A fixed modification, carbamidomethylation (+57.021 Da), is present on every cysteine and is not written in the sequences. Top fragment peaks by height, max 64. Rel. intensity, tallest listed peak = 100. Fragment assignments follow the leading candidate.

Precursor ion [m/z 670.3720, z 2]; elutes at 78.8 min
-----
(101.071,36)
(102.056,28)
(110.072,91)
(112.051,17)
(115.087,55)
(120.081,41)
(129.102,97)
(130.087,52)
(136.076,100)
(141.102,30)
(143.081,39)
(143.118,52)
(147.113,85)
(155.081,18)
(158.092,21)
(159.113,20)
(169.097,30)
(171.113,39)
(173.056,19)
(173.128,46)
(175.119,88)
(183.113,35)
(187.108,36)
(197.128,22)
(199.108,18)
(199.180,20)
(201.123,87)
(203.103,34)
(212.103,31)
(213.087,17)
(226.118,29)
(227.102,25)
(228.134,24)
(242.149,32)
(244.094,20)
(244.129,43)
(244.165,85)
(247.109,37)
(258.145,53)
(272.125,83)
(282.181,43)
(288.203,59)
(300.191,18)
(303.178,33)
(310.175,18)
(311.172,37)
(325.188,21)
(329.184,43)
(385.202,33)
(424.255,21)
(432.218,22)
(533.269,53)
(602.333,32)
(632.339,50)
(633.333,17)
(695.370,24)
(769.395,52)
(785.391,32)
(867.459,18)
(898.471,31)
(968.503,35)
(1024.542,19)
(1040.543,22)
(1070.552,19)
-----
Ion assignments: y_1 +R = 175.119; y_3 +GA = 303.178; y_4 +E = 432.218; y_5 +T = 533.269; y_6 +V = 632.339; y_7 +H[Oxidation] = 785.391; y_8 +L = 898.471; y_10 +AA = 1040.543; b_2 +IS = 201.123; b_3 +V = 300.191; y_1-NH3 = 158.092; b_2-H2O = 183.113; b_3-H2O = 282.181; b_5-H2O = 424.255; a_2 = 173.128; int(VAA) = 242.149; int(SVA) = 258.145; int(SVAA) = 329.184; imm E = 102.056; imm H = 110.072
Top candidate: ISVAALH[Oxidation]VTEGAR (uncertain, 40%)
Neutral mass: 1338.729 Da

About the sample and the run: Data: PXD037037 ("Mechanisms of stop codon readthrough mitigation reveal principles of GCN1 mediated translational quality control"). The study covers Caenorhabditis elegans and Homo sapiens. The digestion used trypsin. Data were collected with HCD fragmentation on Q Exactive HF.